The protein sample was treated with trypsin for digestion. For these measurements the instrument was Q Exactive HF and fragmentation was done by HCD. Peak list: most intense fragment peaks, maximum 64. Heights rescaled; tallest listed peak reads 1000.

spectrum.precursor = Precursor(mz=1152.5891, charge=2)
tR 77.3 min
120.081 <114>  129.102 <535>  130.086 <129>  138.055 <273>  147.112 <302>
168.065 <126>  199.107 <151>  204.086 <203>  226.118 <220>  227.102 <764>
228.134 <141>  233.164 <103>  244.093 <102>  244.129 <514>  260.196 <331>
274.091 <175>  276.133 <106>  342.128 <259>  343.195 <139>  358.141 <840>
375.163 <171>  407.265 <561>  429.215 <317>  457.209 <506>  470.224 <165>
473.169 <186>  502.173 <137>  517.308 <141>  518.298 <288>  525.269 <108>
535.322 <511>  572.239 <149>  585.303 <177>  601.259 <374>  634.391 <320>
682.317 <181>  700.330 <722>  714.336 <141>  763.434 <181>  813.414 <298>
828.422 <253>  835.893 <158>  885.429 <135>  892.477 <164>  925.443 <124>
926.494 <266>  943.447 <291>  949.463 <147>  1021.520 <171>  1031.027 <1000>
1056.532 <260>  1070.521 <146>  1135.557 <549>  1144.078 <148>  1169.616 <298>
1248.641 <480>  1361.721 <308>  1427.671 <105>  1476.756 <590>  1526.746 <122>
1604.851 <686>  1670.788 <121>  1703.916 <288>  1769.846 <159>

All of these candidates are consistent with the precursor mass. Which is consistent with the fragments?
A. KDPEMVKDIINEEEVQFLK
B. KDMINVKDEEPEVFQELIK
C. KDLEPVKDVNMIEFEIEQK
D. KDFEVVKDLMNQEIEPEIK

KDPEMVKDIINEEEVQFLK, option A.

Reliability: 0.99
Fragment assignments: immonium F = 120.081, y1-H2O = 129.102, y1-NH3 = 130.086, y1 = 147.112, b2-H2O = 226.118, b2-NH3 = 227.102, internal-IN = 228.134, internal-NE = 244.093, b2 = 244.129, y2 = 260.196, internal-QF = 276.133, internal-DPE = 342.128, internal-VKD = 343.195, internal-PEM = 358.141, y3 = 407.265, internal-PEMV = 457.209, b4 = 470.224, internal-DPEM = 473.169, internal-NEEE = 502.173, y4-H2O = 517.308, y4-NH3 = 518.298, y4 = 535.322, internal-PEMVK = 585.303, b5 = 601.259, y5 = 634.391, b6-H2O = 682.317, b6 = 700.330, y6 = 763.434, b7 = 828.422, b14++ = 835.893, b15++ = 885.429, y7 = 892.477, b8-H2O = 925.443, b8 = 943.447, b16++ = 949.463, y8 = 1021.520, y17++ = 1031.027, b9 = 1056.532, b18-H2O++ = 1070.521, y9 = 1135.557, precursor-NH3++ = 1144.078, b10 = 1169.616, y10 = 1248.641, y11 = 1361.721, y12 = 1476.756, y13 = 1604.851, b14 = 1670.788, y14 = 1703.916, b15 = 1769.846